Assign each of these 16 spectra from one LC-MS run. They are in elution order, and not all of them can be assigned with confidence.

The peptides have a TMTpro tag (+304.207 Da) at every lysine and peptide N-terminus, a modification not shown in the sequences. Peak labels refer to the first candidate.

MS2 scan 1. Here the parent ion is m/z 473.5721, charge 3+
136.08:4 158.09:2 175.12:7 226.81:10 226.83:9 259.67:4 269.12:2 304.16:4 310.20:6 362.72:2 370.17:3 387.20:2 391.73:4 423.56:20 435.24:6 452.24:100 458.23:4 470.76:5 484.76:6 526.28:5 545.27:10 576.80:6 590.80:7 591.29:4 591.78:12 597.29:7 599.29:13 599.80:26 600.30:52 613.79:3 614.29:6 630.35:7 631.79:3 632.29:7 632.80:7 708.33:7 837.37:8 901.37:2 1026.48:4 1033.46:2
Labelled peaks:
m/z 175.12: y1
m/z 304.16: y2
m/z 901.37: y7
m/z 259.67: b2^2
m/z 484.76: b6^2
m/z 158.09: y1-NH3
m/z 387.20: y3-CH4SO
m/z 458.23: y4-CH4SO
m/z 545.27: y5-CH4SO
m/z 708.33: y6-CH4SO
m/z 837.37: y7-CH4SO
m/z 630.35: b3-NH3
m/z 613.79: b8-H2O^2
m/z 614.29: b8-NH3^2
m/z 452.24: prec-CH4SO^3
m/z 136.08: Y immonium
Assignment: GREYSAM(ox)ER
Reliability: high, 90%
Other candidates: none in contention
Mods: oxidation on M7
Monoisotopic mass: 1417.6945 Da
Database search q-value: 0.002

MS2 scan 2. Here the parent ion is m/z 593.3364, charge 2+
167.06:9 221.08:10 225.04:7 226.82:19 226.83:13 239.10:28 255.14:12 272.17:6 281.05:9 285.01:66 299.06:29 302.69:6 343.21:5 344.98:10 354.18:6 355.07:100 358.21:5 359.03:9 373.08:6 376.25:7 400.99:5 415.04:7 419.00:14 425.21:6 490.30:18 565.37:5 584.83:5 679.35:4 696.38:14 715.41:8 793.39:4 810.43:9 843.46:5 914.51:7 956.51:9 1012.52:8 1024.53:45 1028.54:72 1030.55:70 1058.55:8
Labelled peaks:
m/z 272.17: y2
m/z 343.21: y3
m/z 696.38: y6
m/z 810.43: y7
m/z 376.25: b1
m/z 490.30: b2
m/z 715.41: b4
m/z 843.46: b5
m/z 914.51: b6
m/z 255.14: y2-NH3
m/z 679.35: y6-NH3
m/z 793.39: y7-NH3
m/z 584.83: prec-NH3^2
Assignment: ANPQQAPR
Reliability: very high, 99%
Other candidates: none in contention
Mods: only the fixed ones
Monoisotopic mass: 1184.6587 Da
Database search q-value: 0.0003

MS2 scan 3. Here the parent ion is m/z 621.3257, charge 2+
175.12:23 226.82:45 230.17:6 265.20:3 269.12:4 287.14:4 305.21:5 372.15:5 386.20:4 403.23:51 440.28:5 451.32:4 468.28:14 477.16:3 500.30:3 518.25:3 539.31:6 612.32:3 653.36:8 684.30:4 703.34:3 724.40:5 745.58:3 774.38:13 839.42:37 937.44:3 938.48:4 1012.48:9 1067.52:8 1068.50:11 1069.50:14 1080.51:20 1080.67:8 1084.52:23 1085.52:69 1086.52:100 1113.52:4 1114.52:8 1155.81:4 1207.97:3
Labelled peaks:
m/z 175.12: y1
m/z 403.23: y3
m/z 518.25: y4
m/z 703.34: y6
m/z 774.38: y7
m/z 468.28: b1
m/z 539.31: b2
m/z 653.36: b3
m/z 724.40: b4
m/z 839.42: b5
m/z 938.48: b6
m/z 287.14: y2-NH3
m/z 386.20: y3-NH3
m/z 440.28: a1
m/z 612.32: prec-H2O^2
m/z 372.15: internal-ANAD
m/z 305.21: whole tag
Assignment: YANADVER
Reliability: very high, 99%
Other candidates: none in contention
Mods: only the fixed ones
Monoisotopic mass: 1240.6373 Da
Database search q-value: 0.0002

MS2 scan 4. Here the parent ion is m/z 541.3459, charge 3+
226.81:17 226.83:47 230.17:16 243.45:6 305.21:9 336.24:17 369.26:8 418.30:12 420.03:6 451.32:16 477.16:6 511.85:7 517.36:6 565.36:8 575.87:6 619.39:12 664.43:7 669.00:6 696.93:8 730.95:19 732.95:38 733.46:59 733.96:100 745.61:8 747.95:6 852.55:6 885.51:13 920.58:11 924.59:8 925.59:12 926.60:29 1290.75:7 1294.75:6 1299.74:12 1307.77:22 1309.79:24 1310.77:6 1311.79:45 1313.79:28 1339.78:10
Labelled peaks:
m/z 885.51: y8
m/z 369.26: b1^2
m/z 511.85: b4^2
m/z 575.87: b5^2
m/z 619.39: b6^2
m/z 305.21: whole tag
Assignment: KALTQSPLR
Reliability: high, 90%
Other candidates: none in contention
Mods: only the fixed ones
Monoisotopic mass: 1621.0172 Da
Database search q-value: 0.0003

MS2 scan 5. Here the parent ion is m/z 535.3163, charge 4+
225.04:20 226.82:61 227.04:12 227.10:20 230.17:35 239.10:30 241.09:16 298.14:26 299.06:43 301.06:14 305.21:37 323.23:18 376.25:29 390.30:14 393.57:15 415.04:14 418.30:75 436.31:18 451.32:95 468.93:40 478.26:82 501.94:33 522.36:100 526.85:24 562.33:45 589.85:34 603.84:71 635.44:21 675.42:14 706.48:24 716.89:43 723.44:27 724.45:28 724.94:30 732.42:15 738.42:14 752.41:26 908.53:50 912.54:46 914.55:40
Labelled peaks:
m/z 451.32: y1
m/z 522.36: y2
m/z 635.44: y3
m/z 706.48: y4
m/z 732.42: y10^2
m/z 376.25: b1
m/z 562.33: b2
m/z 675.42: b3
m/z 603.84: b7^2
m/z 716.89: b9^2
m/z 478.26: b9^3
m/z 752.41: b10^2
m/z 501.94: b10^3
m/z 227.10: internal-PE
m/z 298.14: internal-PEA
m/z 305.21: whole tag
Assignment: AWLTHRHPEALAK
Reliability: very high, 99%
Other candidates: none in contention
Mods: only the fixed ones
Monoisotopic mass: 2137.2406 Da
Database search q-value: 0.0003

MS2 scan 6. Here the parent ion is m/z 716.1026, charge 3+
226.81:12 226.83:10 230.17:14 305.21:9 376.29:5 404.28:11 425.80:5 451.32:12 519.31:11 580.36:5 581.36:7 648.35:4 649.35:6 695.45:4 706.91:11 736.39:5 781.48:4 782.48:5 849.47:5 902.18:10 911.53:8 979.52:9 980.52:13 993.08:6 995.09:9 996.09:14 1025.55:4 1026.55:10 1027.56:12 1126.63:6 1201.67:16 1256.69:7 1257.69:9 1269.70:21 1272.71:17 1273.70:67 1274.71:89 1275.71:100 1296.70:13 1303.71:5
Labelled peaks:
m/z 1296.70: y12
m/z 425.80: b2^2
m/z 305.21: whole tag
Assignment: KLPQAVQNQGVTVR
Reliability: low, 60%
Other candidates: none in contention

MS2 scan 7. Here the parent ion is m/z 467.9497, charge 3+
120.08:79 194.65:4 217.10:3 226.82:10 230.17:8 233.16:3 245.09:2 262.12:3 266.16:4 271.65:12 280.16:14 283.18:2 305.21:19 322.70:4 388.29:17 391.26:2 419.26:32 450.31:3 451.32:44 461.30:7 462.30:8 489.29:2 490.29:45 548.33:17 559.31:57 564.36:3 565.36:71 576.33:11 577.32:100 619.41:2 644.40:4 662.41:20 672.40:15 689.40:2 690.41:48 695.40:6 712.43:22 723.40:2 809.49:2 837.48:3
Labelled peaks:
m/z 451.32: y1
m/z 565.36: y2
m/z 283.18: y2^2
m/z 712.43: y3
m/z 419.26: b1
m/z 490.29: b2
m/z 577.32: b3
m/z 690.41: b4
m/z 837.48: b5
m/z 548.33: y2-NH3
m/z 695.40: y3-NH3
m/z 559.31: b3-H2O
m/z 672.40: b4-H2O
m/z 391.26: a1
m/z 462.30: a2
m/z 662.41: a4
m/z 809.49: a5
m/z 262.12: internal-FN
m/z 120.08: F immonium
m/z 305.21: whole tag
Assignment: NASLFNK
Reliability: very high, 99%
Other candidates: none in contention
Mods: only the fixed ones
Monoisotopic mass: 1400.8273 Da
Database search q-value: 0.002

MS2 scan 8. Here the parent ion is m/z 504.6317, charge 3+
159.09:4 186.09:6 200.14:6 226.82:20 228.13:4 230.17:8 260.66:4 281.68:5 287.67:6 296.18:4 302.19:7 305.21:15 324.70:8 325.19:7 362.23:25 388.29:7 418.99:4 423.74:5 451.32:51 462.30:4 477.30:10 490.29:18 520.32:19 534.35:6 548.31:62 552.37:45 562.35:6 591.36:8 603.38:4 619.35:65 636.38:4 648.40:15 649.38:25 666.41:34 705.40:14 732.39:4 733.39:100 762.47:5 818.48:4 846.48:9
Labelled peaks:
m/z 451.32: y1
m/z 552.37: y2
m/z 666.41: y3
m/z 362.23: b1
m/z 548.31: b2
m/z 619.35: b3
m/z 733.39: b4
m/z 846.48: b5
m/z 534.35: y2-H2O
m/z 648.40: y3-H2O
m/z 649.38: y3-NH3
m/z 324.70: y3-H2O^2
m/z 325.19: y3-NH3^2
m/z 762.47: y4-NH3
m/z 520.32: a2
m/z 591.36: a3
m/z 705.40: a4
m/z 818.48: a5
m/z 186.09: internal-AN
m/z 200.14: internal-NL-CO
m/z 228.13: internal-NL
m/z 159.09: W immonium
m/z 305.21: whole tag
Assignment: GWANLNTK
Reliability: very high, 99%
Other candidates: none in contention
Mods: only the fixed ones
Monoisotopic mass: 1510.8753 Da
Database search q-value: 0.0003

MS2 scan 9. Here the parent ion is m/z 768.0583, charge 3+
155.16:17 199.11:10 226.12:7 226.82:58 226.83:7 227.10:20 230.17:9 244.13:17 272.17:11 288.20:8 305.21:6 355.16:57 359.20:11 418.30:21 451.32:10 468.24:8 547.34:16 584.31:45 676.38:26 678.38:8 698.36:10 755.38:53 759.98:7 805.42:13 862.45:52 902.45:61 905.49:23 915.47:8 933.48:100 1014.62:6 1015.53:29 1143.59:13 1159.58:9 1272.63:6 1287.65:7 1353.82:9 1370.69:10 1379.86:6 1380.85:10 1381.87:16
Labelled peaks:
m/z 272.17: y2
m/z 359.20: y3
m/z 584.31: y5
m/z 698.36: y6
m/z 755.38: y7
m/z 902.45: y8
m/z 1015.53: y9
m/z 1143.59: y10
m/z 1272.63: y11
m/z 418.30: b1
m/z 547.34: b2
m/z 676.38: b3
m/z 805.42: b4
m/z 862.45: b5
m/z 933.48: b6
m/z 1159.58: b8
m/z 1287.65: b9
m/z 915.47: b6-H2O
m/z 905.49: a6
m/z 199.11: internal-PE-CO
m/z 226.12: internal-PQ
m/z 227.10: internal-PE
m/z 355.16: internal-PEQ
m/z 468.24: internal-PEQL
m/z 305.21: whole tag
Assignment: IEEEGAPEQLFGNPQSPR
Reliability: very high, 99%
Other candidates: none in contention
Mods: only the fixed ones
Monoisotopic mass: 2301.1562 Da
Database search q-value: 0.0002

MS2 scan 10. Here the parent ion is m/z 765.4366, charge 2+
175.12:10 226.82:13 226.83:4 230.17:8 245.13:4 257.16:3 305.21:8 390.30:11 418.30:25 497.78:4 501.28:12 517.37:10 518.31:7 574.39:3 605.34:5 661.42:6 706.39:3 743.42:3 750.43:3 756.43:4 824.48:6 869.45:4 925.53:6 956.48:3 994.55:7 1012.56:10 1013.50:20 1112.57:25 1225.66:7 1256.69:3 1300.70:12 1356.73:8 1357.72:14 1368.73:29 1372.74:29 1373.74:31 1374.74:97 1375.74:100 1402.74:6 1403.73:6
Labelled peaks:
m/z 175.12: y1
m/z 518.31: y4
m/z 605.34: y5
m/z 706.39: y6
m/z 869.45: y7
m/z 956.48: y8
m/z 1013.50: y9
m/z 1112.57: y10
m/z 418.30: b1
m/z 517.37: b2
m/z 574.39: b3
m/z 661.42: b4
m/z 824.48: b5
m/z 925.53: b6
m/z 1012.56: b7
m/z 1256.69: b9
m/z 257.16: y2-NH3
m/z 501.28: y4-NH3
m/z 994.55: b7-H2O
m/z 390.30: a1
m/z 756.43: prec-H2O^2
m/z 305.21: whole tag
Assignment: LVGSYTSPFVR
Reliability: very high, 99%
Other candidates: none in contention
Mods: only the fixed ones
Monoisotopic mass: 1528.8574 Da
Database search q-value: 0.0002

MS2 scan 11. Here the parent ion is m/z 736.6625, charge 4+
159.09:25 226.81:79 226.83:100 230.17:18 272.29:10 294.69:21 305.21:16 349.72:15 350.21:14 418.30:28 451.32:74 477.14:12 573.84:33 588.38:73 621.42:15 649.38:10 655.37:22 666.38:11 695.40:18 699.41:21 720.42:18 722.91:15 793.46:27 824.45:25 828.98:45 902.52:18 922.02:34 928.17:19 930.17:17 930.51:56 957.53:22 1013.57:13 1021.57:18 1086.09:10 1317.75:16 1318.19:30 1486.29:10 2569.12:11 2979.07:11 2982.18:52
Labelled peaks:
m/z 451.32: y1
m/z 588.38: y2
m/z 294.69: y2^2
m/z 902.52: y4
m/z 418.30: b1
m/z 695.40: b3
m/z 824.45: b4
m/z 793.46: b8^2
m/z 828.98: b9^2
m/z 922.02: b10^2
m/z 957.53: b11^2
m/z 1021.57: b12^2
m/z 699.41: y3-NH3
m/z 350.21: y3-NH3^2
m/z 720.42: b7-NH3^2
m/z 649.38: internal-SKE
m/z 159.09: W immonium
m/z 305.21: whole tag
Assignment: IYNEISKEAWAQWQHK
Reliability: very high, 99%
Other candidates: none in contention
Mods: only the fixed ones
Monoisotopic mass: 2942.6224 Da
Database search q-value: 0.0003

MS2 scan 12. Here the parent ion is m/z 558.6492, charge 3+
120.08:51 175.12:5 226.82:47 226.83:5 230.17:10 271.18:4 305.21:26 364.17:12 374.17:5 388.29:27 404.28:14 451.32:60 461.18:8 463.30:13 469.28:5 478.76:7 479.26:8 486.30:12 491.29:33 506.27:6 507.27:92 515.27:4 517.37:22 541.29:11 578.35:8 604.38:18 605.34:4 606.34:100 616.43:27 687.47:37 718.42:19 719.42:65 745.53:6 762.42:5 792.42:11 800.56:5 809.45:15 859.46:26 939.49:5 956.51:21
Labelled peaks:
m/z 175.12: y1
m/z 486.30: y4
m/z 762.42: y6
m/z 859.46: y7
m/z 956.51: y8
m/z 478.76: y8^2
m/z 491.29: b1
m/z 604.38: b2
m/z 718.42: b3
m/z 271.18: y2-NH3
m/z 469.28: y4-NH3
m/z 939.49: y8-NH3
m/z 463.30: a1
m/z 374.17: internal-PFE
m/z 120.08: F immonium
m/z 305.21: whole tag
m/z 479.26: y8^2 M+1
Assignment: WINPPFEPTIR
Reliability: very high, 99%
Other candidates: none in contention
Mods: only the fixed ones
Monoisotopic mass: 1672.9262 Da
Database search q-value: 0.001

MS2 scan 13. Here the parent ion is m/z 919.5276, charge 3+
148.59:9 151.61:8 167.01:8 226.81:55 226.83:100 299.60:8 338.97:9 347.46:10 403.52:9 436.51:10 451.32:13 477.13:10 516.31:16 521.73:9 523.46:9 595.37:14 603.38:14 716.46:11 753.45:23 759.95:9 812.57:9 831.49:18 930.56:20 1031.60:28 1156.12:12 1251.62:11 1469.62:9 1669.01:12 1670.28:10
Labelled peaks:
m/z 451.32: y1
m/z 595.37: y3
m/z 753.45: y5
m/z 603.38: b3
m/z 716.46: b4
m/z 831.49: b5
m/z 930.56: b6
m/z 1031.60: b7
Assignment: GQIIDVTPSLYTVQLAGTSGK
Reliability: high, 90%
Other candidates: none in contention
Mods: only the fixed ones
Monoisotopic mass: 2755.5617 Da
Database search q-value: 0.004

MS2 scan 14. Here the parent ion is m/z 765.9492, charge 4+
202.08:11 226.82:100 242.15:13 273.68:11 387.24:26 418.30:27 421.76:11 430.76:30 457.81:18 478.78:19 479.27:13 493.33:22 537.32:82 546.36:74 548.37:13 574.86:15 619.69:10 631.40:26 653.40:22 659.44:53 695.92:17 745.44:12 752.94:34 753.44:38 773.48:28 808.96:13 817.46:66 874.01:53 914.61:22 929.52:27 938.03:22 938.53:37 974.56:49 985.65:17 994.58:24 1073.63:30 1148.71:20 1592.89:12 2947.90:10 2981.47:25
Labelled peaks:
m/z 548.37: y2
m/z 914.61: y5
m/z 457.81: y5^2
m/z 985.65: y6
m/z 493.33: y6^2
m/z 1148.71: y7
m/z 574.86: y7^2
m/z 631.40: y8^2
m/z 695.92: y9^2
m/z 752.94: y10^2
m/z 817.46: y11^2
m/z 874.01: y12^2
m/z 938.03: y13^2
m/z 994.58: y14^2
m/z 418.30: b1
m/z 546.36: b2
m/z 659.44: b3
m/z 773.48: b4
m/z 974.56: b6
m/z 1073.63: b7
m/z 808.96: y11-NH3^2
m/z 929.52: y13-NH3^2
m/z 202.08: internal-NS
m/z 242.15: internal-QI
m/z 753.44: y10^2 M+1
m/z 938.53: y13^2 M+1
Assignment: LQINSNVLQIENELYAPIRPK
Reliability: very high, 99%
Other candidates: none in contention
Mods: only the fixed ones
Monoisotopic mass: 3059.7629 Da
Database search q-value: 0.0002

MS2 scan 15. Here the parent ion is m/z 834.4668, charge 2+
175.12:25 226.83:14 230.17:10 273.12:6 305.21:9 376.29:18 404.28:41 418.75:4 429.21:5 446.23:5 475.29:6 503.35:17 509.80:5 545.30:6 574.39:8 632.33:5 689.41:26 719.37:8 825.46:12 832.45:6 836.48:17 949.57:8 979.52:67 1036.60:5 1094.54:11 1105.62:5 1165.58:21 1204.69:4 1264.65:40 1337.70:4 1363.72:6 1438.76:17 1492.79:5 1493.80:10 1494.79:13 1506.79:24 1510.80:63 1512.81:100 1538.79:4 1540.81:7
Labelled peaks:
m/z 175.12: y1
m/z 446.23: y4
m/z 545.30: y5
m/z 632.33: y6
m/z 719.37: y7
m/z 832.45: y8
m/z 979.52: y9
m/z 1094.54: y10
m/z 1165.58: y11
m/z 1264.65: y12
m/z 404.28: b1
m/z 503.35: b2
m/z 574.39: b3
m/z 689.41: b4
m/z 836.48: b5
m/z 949.57: b6
m/z 1036.60: b7
m/z 1493.80: b12
m/z 273.12: y2-NH3
m/z 429.21: y4-NH3
m/z 1105.62: b8-H2O
m/z 1204.69: b9-H2O
m/z 376.29: a1
m/z 825.46: prec-H2O^2
m/z 305.21: whole tag
Assignment: VVADFLSSVGVDR
Reliability: very high, 99%
Other candidates: none in contention
Mods: only the fixed ones
Monoisotopic mass: 1666.9215 Da
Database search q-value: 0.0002

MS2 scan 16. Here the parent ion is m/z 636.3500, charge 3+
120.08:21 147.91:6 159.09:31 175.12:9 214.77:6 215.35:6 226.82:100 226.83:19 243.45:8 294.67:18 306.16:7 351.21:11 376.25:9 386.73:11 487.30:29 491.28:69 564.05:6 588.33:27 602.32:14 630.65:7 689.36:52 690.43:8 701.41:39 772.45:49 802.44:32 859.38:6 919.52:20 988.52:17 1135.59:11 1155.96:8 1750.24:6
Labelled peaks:
m/z 175.12: y1
m/z 487.30: y4
m/z 602.32: y5
m/z 689.36: y6
m/z 802.44: y7
m/z 988.52: y8
m/z 1135.59: y9
m/z 376.25: b1
m/z 491.28: b2
m/z 588.33: b3
m/z 701.41: b4
m/z 772.45: b5
m/z 919.52: b6
m/z 120.08: F immonium
m/z 159.09: W immonium
Assignment: ADPLAFWLSDQLAR
Reliability: very high, 99%
Other candidates: none in contention
Mods: only the fixed ones
Monoisotopic mass: 1906.0273 Da
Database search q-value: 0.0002

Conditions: For digestion, trypsin was used. Analysis was carried out on Orbitrap Fusion Lumos.